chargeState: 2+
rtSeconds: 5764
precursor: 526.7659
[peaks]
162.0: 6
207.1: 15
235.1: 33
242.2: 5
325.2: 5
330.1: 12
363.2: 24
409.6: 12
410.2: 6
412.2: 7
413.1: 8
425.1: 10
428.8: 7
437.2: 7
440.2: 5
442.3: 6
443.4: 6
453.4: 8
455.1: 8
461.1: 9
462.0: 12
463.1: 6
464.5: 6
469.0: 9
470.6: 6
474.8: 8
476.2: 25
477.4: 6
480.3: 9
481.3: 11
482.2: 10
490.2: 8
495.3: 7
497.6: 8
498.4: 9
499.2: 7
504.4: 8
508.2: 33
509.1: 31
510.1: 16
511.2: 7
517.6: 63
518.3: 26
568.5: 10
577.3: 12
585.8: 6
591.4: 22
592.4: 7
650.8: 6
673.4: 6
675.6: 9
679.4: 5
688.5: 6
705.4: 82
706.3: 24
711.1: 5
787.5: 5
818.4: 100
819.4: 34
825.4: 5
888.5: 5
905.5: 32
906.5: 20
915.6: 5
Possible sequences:
  FSINDLSEK (0.99)
Modifications: none | Formula: C46H73N11O17 | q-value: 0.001 | Precursor neutral mass: 1051.517 Da | Specificity: one end was not made by the enzyme | Order not fixed by the main ion series: S7-K9
Peaks accounted for: 207.1 (a2), 235.1 (b2), 330.1 (b3-H2O), 363.2 (y3), 453.4 (y8++), 462.0 (b4), 476.2 (y4), 477.4 (y4 M+1), 517.6 (parent-H2O++), 577.3 (b5), 591.4 (y5), 592.4 (y5 M+1), 673.4 (b6-NH3), 705.4 (y6), 706.3 (y6 M+1), 818.4 (y7), 819.4 (y7 M+1), 905.5 (y8)

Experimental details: The sample: organism: Bacillus subtilis; strain: 168 trp+; material: cells; extract: Arg-C digest; method: LTQ Orbitrap Elite, CID. Fragmentation by CID. Fragment masses are of low resolution, good to about 0.5 m/z.